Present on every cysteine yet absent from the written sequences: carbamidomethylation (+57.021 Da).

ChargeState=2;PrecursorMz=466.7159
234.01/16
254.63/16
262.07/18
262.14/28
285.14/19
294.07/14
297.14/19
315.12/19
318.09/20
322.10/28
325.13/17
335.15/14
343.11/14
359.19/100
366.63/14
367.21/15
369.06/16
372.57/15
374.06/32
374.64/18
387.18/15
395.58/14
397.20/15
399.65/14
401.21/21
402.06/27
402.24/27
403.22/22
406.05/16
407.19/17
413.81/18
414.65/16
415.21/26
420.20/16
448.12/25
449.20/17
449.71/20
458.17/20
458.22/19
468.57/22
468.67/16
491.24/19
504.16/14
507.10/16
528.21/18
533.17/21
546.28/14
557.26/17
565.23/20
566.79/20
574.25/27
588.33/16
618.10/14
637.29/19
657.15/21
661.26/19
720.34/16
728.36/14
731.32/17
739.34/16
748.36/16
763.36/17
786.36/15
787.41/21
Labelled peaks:
262.14 y2
359.19 y3
574.25 b5
720.34 y6-H2O
Peptide matches:
1) GHTFMPDK	75%
2) other	25%

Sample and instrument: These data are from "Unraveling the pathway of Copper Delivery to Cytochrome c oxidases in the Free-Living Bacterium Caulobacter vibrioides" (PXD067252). The sample is from Caulobacter vibrioides NA1000. Sample details: strain: NA1000; material: whole cells. Proteins were cut into peptides with trypsin. Data were collected on timsTOF Pro.